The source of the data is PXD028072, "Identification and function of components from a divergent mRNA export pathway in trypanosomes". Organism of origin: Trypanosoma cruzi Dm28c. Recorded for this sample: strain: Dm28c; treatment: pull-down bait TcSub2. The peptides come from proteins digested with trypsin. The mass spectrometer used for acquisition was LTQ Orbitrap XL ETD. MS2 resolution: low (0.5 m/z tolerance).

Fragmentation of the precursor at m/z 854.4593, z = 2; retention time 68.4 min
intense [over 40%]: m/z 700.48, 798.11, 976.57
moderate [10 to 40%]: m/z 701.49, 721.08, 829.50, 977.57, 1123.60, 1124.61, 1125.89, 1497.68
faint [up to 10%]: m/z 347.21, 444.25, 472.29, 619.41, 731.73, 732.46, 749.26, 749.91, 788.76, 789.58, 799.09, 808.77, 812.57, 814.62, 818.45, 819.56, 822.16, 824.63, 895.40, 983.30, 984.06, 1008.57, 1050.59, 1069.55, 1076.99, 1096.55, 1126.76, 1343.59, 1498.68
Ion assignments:
b4-18	347.21
y6	700.48
y6 M+1	701.49
y12^2+	721.08
b7	732.46
y13^2+	749.26
y14^2+	798.11
y7-17	812.57
y7	829.50
y8	976.57
y8 M+1	977.57
b9	1008.57
y9	1123.60
y9 M+1	1124.61
y11	1343.59
y13	1497.68
y13 M+1	1498.68
Candidate: IPGPGYFFEPTILTR
Probability correct: 99%
Matched intensity: 73%; Backbone bonds with an ion: 8 of 14; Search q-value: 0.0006; Measured neutral mass: 1706.904 Da